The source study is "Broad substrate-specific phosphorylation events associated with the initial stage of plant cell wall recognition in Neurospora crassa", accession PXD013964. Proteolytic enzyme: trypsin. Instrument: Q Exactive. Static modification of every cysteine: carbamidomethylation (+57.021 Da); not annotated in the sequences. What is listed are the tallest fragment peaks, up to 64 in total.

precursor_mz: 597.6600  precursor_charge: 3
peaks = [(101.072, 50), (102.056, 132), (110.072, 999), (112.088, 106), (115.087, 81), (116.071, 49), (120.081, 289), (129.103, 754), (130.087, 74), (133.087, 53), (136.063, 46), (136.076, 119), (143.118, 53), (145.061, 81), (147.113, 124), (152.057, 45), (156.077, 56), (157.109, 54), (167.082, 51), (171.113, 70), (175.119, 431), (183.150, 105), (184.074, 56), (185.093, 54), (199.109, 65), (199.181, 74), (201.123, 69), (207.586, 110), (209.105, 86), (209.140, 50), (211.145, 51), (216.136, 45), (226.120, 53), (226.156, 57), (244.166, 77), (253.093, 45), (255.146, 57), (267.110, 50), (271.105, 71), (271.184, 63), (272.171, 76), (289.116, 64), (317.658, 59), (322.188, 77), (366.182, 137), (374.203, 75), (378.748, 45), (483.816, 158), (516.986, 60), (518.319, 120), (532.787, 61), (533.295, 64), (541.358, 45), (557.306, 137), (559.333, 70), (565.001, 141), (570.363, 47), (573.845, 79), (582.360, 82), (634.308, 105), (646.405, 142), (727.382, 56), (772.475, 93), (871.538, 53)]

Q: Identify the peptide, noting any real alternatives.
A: SGSGIKQS[Phospho]PISKPIRR (prob. 99%)

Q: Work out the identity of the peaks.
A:
mz,ion
101.072,imm. Q
112.088,imm. R-NH3
145.061,b2
157.109,y1-H2O
175.119,y1
271.105,b4-H2O
271.184,y4++
289.116,b4
378.748,y6++
483.816,y8++
518.319,y9-H3PO4++
541.358,y4
565.001,parent-H3PO4+++
582.360,y10-H3PO4++
646.405,y11-H3PO4++
727.382,b8-H3PO4

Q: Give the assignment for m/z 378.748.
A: m/z 378.748 is labelled y6++, which refers to the last 6 residues (SKPIRR), charge 2+.

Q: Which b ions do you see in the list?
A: b2 and b4.

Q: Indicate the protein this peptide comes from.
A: Phosphorus acquisition-controlling protein (nuc-1, P20824), residues 330 to 345.